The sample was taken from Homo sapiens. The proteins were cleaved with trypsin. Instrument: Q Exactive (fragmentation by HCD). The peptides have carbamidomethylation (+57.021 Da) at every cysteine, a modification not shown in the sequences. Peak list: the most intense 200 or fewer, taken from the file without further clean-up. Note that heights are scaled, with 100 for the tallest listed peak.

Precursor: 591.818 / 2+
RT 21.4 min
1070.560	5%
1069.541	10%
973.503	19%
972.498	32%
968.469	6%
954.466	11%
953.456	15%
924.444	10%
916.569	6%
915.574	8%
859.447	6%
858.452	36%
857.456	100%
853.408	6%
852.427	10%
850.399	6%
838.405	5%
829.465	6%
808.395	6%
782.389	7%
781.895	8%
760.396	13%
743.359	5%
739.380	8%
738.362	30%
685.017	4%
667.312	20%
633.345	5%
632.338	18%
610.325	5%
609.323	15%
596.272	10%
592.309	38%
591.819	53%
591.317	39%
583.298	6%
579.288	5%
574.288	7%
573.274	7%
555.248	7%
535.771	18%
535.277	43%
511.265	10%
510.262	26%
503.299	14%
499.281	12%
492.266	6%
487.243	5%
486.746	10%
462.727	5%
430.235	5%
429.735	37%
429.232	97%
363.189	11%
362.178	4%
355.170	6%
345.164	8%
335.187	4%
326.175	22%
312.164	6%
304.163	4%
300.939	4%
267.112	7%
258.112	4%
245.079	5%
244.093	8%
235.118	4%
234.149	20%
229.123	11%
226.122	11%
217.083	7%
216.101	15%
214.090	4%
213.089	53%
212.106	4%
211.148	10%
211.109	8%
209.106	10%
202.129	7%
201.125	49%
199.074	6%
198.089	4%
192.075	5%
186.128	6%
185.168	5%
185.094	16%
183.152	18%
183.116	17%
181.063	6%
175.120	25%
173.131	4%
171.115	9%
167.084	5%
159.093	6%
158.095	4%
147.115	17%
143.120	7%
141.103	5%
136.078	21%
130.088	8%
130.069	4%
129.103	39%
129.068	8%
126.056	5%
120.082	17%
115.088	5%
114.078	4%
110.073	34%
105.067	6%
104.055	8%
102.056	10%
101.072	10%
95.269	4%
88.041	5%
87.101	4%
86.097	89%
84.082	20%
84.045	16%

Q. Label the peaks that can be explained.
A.
* 175.120 = y1 +R
* 503.299 = y4 +SIQ
* 632.338 = y5 +E
* 760.396 = y6 +Q
* 857.456 = y7 +P
* 429.232 = y7(2+)
* 972.498 = y8 +D
* 486.746 = y8(2+)
* 1069.541 = y9 +P
* 535.277 = y9(2+)
* 211.148 = b2 +LP
* 326.175 = b3 +D
* 158.095 = y1-NH3
* 183.152 = a2
* 583.298 = parent-NH3(2+)
* 591.819 = parent(2+)
* 84.045 = E-H2O immonium
* 86.097 = L/I immonium
* 88.041 = D immonium
* 101.072 = Q immonium
* 102.056 = E immonium
* 87.101 = L/I immonium+i
* 429.735 = y7(2+)+i
* 430.235 = y7(2+)+2i
* 487.243 = y8(2+)+i
* 633.345 = y5+i
* 858.452 = y7+i
* 973.503 = y8+i

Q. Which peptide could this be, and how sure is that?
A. LPDPQESIQR, probability 99%

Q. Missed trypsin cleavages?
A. Missed cleavages: none.